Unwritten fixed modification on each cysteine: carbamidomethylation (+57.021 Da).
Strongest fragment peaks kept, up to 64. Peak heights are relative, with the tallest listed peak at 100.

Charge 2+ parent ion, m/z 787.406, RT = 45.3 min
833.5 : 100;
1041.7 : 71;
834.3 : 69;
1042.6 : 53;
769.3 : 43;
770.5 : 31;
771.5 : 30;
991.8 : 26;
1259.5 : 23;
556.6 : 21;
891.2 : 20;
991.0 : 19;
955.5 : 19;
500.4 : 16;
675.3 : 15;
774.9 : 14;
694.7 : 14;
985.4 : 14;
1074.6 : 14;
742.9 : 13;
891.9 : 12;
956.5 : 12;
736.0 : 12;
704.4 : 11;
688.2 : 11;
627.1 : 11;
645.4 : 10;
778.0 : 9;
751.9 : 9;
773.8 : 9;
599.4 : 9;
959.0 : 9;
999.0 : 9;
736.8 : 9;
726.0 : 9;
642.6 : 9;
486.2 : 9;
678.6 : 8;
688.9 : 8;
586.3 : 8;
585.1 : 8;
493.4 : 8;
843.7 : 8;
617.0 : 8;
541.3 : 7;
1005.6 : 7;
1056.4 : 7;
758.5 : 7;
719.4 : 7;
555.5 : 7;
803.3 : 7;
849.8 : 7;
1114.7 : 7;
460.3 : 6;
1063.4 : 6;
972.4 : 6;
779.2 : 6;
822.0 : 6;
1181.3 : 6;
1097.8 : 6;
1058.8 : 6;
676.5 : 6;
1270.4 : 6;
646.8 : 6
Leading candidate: VDLAAM(+15.99)WSLANAPAK (0.90)
Modified residues: oxidation on M6; Molecular formula: C70H112N18O21S; Calculated mass: 1572.7970 Da; Bond coverage: 2 of 14; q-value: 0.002; Order not fixed by the main ion series: V1-W7, S8-A10, N11-K15
Marked peaks: y5 at 500.4, y8 at 771.5, b7 at 803.3, b10 at 1074.6, b6-H2O at 599.4

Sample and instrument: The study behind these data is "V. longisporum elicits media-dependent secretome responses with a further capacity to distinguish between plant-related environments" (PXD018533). Sample origin: Verticillium longisporum. Supernatant proteins precipitated with TCA/acetone, separated by 12% SDS-PAGE, lanes cut into ten slices, in-gel trypsin digestion; C18 PepMap nano-LC with LTQ Velos Pro MS/MS; Proteome Discoverer Sequest/Mascot search, spectral counting. Sample details: strain: Vl43; material: culture supernatant (exoproteome); medium: simulated xylem medium; time: 4 days in test medium after 4 days pre-culture. Digest: trypsin. MS2 spectra: CID, acquired on LTQ Orbitrap Velos. Low-resolution MS/MS; allow 0.5 m/z on fragment masses.